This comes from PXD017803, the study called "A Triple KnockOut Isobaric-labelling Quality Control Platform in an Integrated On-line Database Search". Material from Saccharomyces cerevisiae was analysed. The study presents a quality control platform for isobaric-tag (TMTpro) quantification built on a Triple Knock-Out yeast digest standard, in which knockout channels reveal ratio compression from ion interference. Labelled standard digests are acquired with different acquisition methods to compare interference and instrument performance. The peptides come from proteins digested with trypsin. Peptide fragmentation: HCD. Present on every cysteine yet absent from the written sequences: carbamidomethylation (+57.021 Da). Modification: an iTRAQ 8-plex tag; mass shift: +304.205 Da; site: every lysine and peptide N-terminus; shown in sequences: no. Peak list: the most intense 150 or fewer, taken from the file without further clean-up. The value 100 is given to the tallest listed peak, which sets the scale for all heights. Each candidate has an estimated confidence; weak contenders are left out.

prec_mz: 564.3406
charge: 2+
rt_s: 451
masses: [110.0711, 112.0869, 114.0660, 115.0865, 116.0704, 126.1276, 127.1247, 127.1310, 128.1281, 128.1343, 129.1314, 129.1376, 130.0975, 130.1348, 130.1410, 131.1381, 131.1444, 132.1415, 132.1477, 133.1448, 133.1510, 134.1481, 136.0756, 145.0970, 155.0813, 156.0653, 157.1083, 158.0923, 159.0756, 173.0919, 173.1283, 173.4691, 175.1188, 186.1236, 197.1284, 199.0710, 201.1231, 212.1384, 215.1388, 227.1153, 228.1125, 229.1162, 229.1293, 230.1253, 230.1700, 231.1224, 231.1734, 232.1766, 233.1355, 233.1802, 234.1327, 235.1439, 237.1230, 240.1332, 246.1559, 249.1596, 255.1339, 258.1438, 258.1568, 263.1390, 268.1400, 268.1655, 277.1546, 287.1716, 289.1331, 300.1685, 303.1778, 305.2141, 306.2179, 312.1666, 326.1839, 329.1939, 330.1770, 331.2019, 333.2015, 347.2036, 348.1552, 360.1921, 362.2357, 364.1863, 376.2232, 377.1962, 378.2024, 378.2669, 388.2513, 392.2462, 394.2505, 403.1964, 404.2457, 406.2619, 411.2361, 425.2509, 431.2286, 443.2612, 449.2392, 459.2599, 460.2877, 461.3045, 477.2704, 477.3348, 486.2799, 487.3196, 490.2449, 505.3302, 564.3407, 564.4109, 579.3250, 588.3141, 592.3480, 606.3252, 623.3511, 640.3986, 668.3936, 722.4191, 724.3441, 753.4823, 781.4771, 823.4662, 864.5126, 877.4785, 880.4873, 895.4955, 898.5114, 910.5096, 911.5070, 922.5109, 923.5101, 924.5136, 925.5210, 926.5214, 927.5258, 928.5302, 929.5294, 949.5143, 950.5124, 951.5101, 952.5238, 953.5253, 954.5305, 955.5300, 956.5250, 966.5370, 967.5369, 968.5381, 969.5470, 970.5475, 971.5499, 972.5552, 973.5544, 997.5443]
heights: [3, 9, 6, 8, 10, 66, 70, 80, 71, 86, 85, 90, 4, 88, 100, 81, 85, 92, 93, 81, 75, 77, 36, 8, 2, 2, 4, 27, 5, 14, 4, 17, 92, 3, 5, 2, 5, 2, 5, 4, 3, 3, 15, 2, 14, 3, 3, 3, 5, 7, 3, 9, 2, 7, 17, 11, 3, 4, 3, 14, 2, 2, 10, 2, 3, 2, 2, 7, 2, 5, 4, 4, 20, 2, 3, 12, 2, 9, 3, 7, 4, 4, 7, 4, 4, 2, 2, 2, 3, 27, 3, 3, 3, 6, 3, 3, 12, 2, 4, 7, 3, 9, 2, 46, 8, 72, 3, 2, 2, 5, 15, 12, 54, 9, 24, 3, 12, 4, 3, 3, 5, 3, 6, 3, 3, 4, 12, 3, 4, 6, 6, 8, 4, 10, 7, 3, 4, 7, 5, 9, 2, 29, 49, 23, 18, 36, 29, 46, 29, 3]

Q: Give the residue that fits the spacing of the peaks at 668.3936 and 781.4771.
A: Taking the difference yields 113.0835, in agreement with leucine or isoleucine (L/I), residue mass 113.0841.

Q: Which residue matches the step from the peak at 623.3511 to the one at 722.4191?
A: Subtraction gives 99.0680, which matches the residue mass of valine (V) (99.0684).

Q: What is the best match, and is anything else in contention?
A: TVYLTAR 0.99

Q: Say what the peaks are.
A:
- 112.0869: imm. R-NH3
- 136.0756: imm. Y
- 157.1083: y1-H2O+
- 158.0923: y1-NH3+
- 175.1188: y1+
- 229.1293: y2-NH3+
- 246.1559: y2+
- 305.2141: intact tag
- 306.2179: intact tag isotope
- 329.1939: y3-H2O+
- 330.1770: y3-NH3+
- 347.2036: y3+
- 360.1921: YLT-H2O internal
- 376.2232: VYL internal
- 378.2024: YLT internal
- 378.2669: a1+
- 406.2619: b1+
- 443.2612: y4-NH3+
- 449.2392: YLTA internal
- 460.2877: y4+
- 477.2704: VYLT internal
- 477.3348: a2+
- 487.3196: b2-H2O+
- 505.3302: b2+
- 564.3407: p++
- 606.3252: y5-NH3+
- 623.3511: y5+
- 640.3986: a3+
- 668.3936: b3+
- 722.4191: y6+
- 753.4823: a4+
- 781.4771: b4+
- 864.5126: b5-H2O+